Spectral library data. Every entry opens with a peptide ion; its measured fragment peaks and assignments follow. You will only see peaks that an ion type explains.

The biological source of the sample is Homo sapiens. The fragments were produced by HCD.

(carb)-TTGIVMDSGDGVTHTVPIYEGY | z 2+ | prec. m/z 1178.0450
182.081 [116] [y1]
183.149 [142] [PI-CO internal]
211.144 [212] [PI internal]
228.097 [33] [b2-H2O]
239.101 [83] [y2]
265.118 [145] [YE-CO internal]
272.160 [44] [TGI internal]
285.119 [218] [b3-H2O]
293.113 [373] [YE internal]
303.129 [484] [b3]
350.134 [194] [y3-H2O]
368.144 [72] [y3]
371.229 [29] [TGIV internal]
374.207 [230] [PIY internal]
388.218 [95] [a4]
416.213 [547] [b4]
503.249 [314] [PIYE internal]
513.197 [53] [y4-H2O]
515.282 [310] [b5]
531.208 [277] [y4]
560.271 [95] [PIYEG internal]
646.320 [33] [b6]
723.333 [43] [y6-H2O]
741.343 [1000] [y6]
840.420 [27] [y7]
1078.517 [35] [y9]
1335.656 [55] [y12]
1414.632 [43] [b14]
1497.661 [54] [b15-H2O]
1507.704 [60] [y14]
1515.673 [144] [b15]
1586.745 [46] [a16]
1594.740 [74] [y15]
1596.733 [256] [b16-H2O]
1614.743 [528] [b16]
1709.767 [103] [y16]
1824.876 [163] [b18]
1840.804 [139] [y17]
1939.881 [101] [y18]
1987.955 [39] [b19]
Reliability: confident

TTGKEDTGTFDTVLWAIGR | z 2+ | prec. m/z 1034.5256
175.120 [238] [y1]
186.124 [798] [GK internal]
203.102 [131] [b2]
232.140 [550] [y2]
287.170 [81] [TGK internal]
345.223 [315] [y3]
388.218 [203] [b4]
416.261 [834] [y4]
430.193 [78] [GKED internal]
499.250 [231] [b5-H2O]
517.262 [585] [b5]
602.341 [687] [y5]
614.276 [78] [b6-H2O]
632.286 [465] [b6]
715.318 [104] [b7-H2O]
715.424 [497] [y6]
733.333 [337] [b7]
790.352 [111] [b8]
814.492 [169] [y7]
873.393 [123] [b9-H2O]
891.410 [148] [b9]
904.961 [166] [y16++]
905.460 [220] [y16++ iso1]
915.541 [549] [y8]
924.969 [141] [y17-NH3++]
933.477 [405] [y17++]
974.995 [113] [y18-H2O++]
984.002 [73] [y18++]
984.501 [131] [y18++ iso1]
1025.517 [620] [parent-H2O++]
1030.563 [486] [y9]
1153.501 [175] [b11]
1177.644 [527] [y10]
1278.695 [411] [y11]
1335.701 [1000] [y12]
1436.753 [716] [y13]
1437.754 [739] [y13 iso1]
1448.705 [198] [b14-H2O]
1533.755 [145] [y14-H2O]
1551.779 [820] [y14]
1662.835 [232] [y15-H2O]
1680.827 [813] [y15]
Reliability: confident